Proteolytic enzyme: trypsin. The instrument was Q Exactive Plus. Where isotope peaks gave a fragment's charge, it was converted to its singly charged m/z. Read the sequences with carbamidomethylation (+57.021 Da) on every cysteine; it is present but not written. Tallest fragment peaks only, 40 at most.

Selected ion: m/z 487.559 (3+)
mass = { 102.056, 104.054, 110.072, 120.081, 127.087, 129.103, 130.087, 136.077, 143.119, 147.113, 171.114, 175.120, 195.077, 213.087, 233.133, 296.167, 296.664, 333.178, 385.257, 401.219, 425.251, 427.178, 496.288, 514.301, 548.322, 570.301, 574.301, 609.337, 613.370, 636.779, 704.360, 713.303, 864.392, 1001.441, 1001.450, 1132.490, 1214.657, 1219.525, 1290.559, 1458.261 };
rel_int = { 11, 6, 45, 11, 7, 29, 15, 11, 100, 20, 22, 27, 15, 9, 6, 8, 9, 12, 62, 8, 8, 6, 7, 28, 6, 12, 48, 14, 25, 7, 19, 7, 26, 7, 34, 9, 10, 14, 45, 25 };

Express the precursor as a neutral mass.
1459.655 Da, calculated as (m/z − 1.00728) × 3.

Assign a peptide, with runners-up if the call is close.
  GIASMHCSANVGEK	99%

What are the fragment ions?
{"imm(E)": 102.056, "imm(M)": 104.054, "imm(H)": 110.072, "y1-H2O": 129.103, "y1-NH3": 130.087, "a2": 143.119, "y1": 147.113, "b2": 171.114, "y3": 333.178, "int. ASMH": 427.178, "y12-H2O++": 636.779, "y7": 704.360, "y8": 864.392, "y9": 1001.450, "y10": 1132.490, "y11": 1219.525, "y12": 1290.559}

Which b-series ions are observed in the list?
b2.

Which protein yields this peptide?
Phosphoenolpyruvate carboxykinase (ATP) (pckA, A0A411IME6), residues 226 to 239; number of other genes with the same peptide: 1.

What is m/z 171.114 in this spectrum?
The peak at m/z 171.114 belongs to b2, i.e. the first 2 residues (GI), charge 1+.

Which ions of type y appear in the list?
y1, y3, y7, y8, y9, y10, y11 and y12.